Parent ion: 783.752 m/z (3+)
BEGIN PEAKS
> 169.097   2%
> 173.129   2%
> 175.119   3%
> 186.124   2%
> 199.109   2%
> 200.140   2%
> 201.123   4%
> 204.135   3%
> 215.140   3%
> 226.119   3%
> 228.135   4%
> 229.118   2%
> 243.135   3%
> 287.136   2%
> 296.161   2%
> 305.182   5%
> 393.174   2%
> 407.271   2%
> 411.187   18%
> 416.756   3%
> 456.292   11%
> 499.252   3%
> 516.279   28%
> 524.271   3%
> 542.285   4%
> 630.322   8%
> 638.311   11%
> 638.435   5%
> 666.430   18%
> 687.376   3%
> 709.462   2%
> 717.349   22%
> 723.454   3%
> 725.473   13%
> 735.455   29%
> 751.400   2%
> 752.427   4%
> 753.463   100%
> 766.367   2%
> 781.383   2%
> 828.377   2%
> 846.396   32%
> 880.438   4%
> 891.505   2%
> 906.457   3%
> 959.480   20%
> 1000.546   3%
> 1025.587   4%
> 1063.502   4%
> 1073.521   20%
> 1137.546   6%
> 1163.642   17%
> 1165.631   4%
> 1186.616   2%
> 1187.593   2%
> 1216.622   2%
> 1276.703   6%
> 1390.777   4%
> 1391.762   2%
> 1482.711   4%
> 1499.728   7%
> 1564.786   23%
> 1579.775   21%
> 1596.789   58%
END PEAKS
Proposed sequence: RVVTPLSPPTDLNLESNPNTGK (firm, 99%)
PTMs: none | Molecular formula: C101H169N29O35 | Monoisotopic mass: 2348.2336 Da | Intensity explained: 84% | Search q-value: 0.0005 | Protein match: Fibronectin (fn1a, B0S602) | Protein positions: 1168-1189 | Observed mass: 2348.234 Da | Residues the ladder does not order: R1-T4, P5-L6, P9-D11, P18-N19, G21-K22
Peak labels: 204.135: y2, 305.182: y3, 516.279: y5, 630.322: y6, 717.349: y7, 846.396: y8, 959.480: y9, 1073.521: y10, 1186.616: y11, 1499.728: y14, 1596.789: y15, 456.292: b4, 666.430: b6, 753.463: b7, 1163.642: b11, 1390.777: b13, 752.427: b14^2, 186.124: y2-18, 499.252: y5-17, 828.377: y8-18, 1482.711: y14-17, 1579.775: y15-17, 735.455: b7-18, 416.756: b8-18^2, 687.376: b13-17^2, 638.435: a6, 725.473: a7, 173.129: int(VT-28), 199.109: int(TP), 200.140: int(LN-28), 201.123: int(VT), 215.140: int(LE-28), 228.135: int(LN), 229.118: int(DL), 243.135: int(LE), 296.161: int(PPT), 411.187: int(PPTD), 524.271: int(PPTDL), 638.311: int(PPTDLN)

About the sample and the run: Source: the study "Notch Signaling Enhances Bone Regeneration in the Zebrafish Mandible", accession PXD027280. The sample analysed here came from Danio rerio. The study asks how Notch signaling affects bone regeneration after mandibular injury in zebrafish, using pharmacological Notch inhibition and conditional transgenic Notch stimulation. Proteomics of the regenerating mandible tissue was used to examine how Notch shapes the metabolic landscape of the callus. The sample: material: regenerating mandible tissue. Enzyme: trypsin. Instrument for these spectra: Q Exactive HF. Where isotope peaks gave a fragment's charge, it was converted to its singly charged m/z.